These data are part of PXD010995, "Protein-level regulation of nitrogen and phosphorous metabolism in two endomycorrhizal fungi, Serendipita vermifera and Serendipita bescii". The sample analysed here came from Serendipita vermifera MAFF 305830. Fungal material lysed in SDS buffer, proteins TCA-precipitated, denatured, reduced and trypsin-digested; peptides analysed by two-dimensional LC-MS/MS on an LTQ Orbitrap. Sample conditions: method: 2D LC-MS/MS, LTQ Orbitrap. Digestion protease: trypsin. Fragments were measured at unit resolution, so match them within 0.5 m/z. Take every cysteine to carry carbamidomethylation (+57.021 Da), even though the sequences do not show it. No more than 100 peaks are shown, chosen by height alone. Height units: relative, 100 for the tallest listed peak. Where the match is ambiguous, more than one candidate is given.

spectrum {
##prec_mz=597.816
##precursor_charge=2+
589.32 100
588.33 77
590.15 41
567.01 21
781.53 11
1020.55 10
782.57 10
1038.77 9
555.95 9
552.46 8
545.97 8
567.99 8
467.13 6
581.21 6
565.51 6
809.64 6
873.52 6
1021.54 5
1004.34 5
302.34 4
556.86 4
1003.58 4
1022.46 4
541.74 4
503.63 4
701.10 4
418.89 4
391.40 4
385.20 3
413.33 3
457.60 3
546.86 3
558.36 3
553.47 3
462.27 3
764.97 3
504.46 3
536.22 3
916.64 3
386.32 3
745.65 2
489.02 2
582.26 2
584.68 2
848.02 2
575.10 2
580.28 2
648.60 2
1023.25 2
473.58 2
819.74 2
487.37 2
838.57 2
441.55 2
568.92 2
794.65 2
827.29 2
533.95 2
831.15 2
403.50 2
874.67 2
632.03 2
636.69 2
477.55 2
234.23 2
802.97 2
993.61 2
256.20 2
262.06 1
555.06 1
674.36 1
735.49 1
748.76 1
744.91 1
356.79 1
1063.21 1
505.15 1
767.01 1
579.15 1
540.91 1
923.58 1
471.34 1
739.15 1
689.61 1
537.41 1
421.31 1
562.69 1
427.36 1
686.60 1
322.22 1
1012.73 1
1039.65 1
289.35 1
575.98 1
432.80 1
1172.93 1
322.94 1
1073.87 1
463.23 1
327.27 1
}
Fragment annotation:
385.20 a3
413.33 b3
552.46 y5-H2O
588.33 prec-H2O++
781.53 a7
809.64 b7
916.64 y8-NH3
1003.58 b9-NH3
1020.55 b9
1021.54 b9 iso1
First choice: NFELVIAPNR with a sodium ion in place of a proton (+21.982 Da); the site is not settled
Estimated confidence: good
Taxon: Serendipita vermifera